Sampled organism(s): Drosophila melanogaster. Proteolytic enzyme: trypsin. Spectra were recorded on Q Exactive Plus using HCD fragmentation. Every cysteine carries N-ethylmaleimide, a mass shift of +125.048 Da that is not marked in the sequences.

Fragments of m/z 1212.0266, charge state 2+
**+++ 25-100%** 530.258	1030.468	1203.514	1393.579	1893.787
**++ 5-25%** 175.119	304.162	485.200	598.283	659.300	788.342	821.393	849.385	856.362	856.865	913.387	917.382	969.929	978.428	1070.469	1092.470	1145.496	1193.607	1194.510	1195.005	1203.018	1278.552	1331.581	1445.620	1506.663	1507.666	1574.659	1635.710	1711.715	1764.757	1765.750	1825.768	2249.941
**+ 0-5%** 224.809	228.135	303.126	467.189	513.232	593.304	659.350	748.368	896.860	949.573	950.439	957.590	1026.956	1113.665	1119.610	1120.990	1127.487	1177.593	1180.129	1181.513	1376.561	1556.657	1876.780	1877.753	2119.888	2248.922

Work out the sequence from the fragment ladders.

In neutral form, the 2+ precursor at m/z 1212.0266 has a mass of 2422.039 Da.

Starting from water plus a proton (19.018), the y series reads from the C-terminus:
y1 175.119: +156.101 = R
y2 304.162: +129.043 = E
y4 530.258: +226.096 = perhaps E + P (order unknown)
y5 659.300: +129.042 = E
y6 788.342: +129.042 = E
y7 917.382: +129.040 = E
y8 1030.468: +113.086 = L/I
y9 1145.496: +115.028 = D
y10 1331.581: +186.085 = W
y11 1445.620: +114.039 = N
y12 1574.659: +129.039 = E
y13 1711.715: +137.056 = H
y14 1825.768: +114.053 = N
MH+ - last y ion: 597.28 = a gap, left open

Reading from the N-terminal end, the b series starts at a proton (1.007):
b? 485.200: +484.193 = a gap, left open
b? 598.283: +113.083 = L/I
b? 849.385: +251.102 = perhaps H + N (order unknown)
b? 978.428: +129.043 = E
b? 1092.470: +114.042 = N
b? 1278.552: +186.082 = W
b? 1393.579: +115.027 = D
b? 1506.663: +113.084 = L/I
b? 1635.710: +129.047 = E
b? 1764.757: +129.047 = E
b? 1893.787: +129.030 = E
b? 2119.888: +226.101 = perhaps E + P (order unknown)
b? 2248.922: +129.034 = E
End of the b ladder to MH+ - H2O: 156.11 = R

Result: [484.193]LNHENWDLEEE[226.101]ER, incomplete where a mass is shown. Leu and Ile weigh the same, so both are written L.

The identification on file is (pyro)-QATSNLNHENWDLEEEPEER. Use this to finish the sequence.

(pyro)-QATSN weighs 484.192, for the gap of 484.193.
PE weighs 226.095, for the gap of 226.101.
Whole peptide: calculated 2422.031 Da, measured 2422.039.

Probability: 99%
Labelled peaks: 175.119 y1+, 228.135 NL internal, 304.162 y2+, 467.189 b5-H2O+, 485.200 b5+, 513.232 y4-NH3+, 530.258 y4+, 598.283 b6+, 659.300 y5+, 788.342 y6+, 821.393 a8+, 849.385 b8+, 856.362 y13++, 856.865 y13++ M+1, 913.387 y14++, 917.382 y7+, 950.439 a9+, 969.929 y15++, 978.428 b9+, 1026.956 y16++, 1030.468 y8+, 1070.469 y17++, 1092.470 b10+, 1120.990 y18++, 1127.487 y9-H2O+, 1145.496 y9+, 1203.018 p-H2O++, 1203.514 p-NH3++, 1278.552 b11+, 1331.581 y10+, 1376.561 b12-NH3+, 1393.579 b12+, 1445.620 y11+, 1506.663 b13+, 1507.666 b13+ M+1, 1556.657 y12-H2O+, 1574.659 y12+, 1635.710 b14+, 1711.715 y13+, 1764.757 b15+, 1765.750 b15+ M+1, 1825.768 y14+, 1876.780 b16-NH3+, 1893.787 b16+, 2119.888 b18+, 2248.922 b19+, 2249.941 b19+ M+1